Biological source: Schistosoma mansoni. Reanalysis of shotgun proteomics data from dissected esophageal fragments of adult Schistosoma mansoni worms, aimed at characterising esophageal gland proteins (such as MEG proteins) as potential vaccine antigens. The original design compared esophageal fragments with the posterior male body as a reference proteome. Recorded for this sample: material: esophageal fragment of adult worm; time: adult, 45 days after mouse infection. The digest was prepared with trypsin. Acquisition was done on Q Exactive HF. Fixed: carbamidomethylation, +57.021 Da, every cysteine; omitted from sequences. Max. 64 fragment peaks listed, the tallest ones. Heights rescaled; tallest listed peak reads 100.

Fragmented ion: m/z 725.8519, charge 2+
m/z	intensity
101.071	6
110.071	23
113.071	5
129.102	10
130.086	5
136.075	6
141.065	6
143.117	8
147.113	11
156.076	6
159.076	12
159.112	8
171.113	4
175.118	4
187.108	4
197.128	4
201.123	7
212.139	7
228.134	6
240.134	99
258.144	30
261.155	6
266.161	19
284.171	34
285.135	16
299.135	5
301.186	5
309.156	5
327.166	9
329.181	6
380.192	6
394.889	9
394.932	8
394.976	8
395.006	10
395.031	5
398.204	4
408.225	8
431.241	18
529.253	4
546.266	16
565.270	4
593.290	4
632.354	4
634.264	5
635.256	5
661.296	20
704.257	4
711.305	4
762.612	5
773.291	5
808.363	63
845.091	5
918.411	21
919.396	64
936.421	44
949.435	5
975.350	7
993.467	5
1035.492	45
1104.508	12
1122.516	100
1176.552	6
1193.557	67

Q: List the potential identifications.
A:
1) GTVASVQFDDFHK [0.99]

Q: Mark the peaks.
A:
101.071  Q immonium
110.071  H immonium
129.102  y1-H2O
130.086  y1-NH3
141.065  b2-H2O
143.117  internal VA-CO
147.113  y1
159.076  b2
159.112  internal SV-CO
171.113  internal VA
187.108  internal SV
201.123  internal TV
228.134  internal VQ
240.134  b3-H2O
258.144  b3
266.161  y2-H2O
284.171  y2
285.135  internal FH
301.186  a4
329.181  b4
398.204  b5-H2O
431.241  y3
546.266  y4
661.296  y5
808.363  y6
918.411  y7-H2O
919.396  y7-NH3
936.421  y7
1035.492  y8
1104.508  y9-H2O
1122.516  y9
1193.557  y10